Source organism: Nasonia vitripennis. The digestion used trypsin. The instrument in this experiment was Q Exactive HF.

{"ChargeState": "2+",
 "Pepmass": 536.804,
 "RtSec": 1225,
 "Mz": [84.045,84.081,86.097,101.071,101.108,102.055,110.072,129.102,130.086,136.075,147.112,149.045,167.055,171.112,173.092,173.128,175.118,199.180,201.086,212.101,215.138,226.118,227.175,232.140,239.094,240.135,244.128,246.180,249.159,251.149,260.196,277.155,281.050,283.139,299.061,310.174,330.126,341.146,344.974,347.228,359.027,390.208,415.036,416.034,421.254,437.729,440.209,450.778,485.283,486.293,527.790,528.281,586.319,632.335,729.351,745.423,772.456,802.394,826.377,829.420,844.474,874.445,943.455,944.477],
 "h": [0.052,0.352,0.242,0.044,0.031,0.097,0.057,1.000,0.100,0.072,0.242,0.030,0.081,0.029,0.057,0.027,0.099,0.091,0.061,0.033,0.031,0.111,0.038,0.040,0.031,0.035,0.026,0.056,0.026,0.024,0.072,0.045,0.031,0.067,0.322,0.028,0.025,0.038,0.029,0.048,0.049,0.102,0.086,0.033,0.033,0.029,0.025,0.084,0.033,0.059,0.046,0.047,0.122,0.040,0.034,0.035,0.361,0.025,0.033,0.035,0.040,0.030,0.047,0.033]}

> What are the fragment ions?
ion	m/z
imm. K-NH3	84.081
imm. L/I	86.097
imm. K	101.108
y1-H2O	129.102
y1-NH3	130.086
y1	147.112
y2	260.196
b3-H2O	283.139
y3	347.228
y8^2	450.778
y7	772.456

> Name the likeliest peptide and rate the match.
GDKPNTLSIK
ID confidence: 99%

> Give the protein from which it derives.
leucine--tRNA ligase (A0A7M7Q8K4), residues 619 to 628.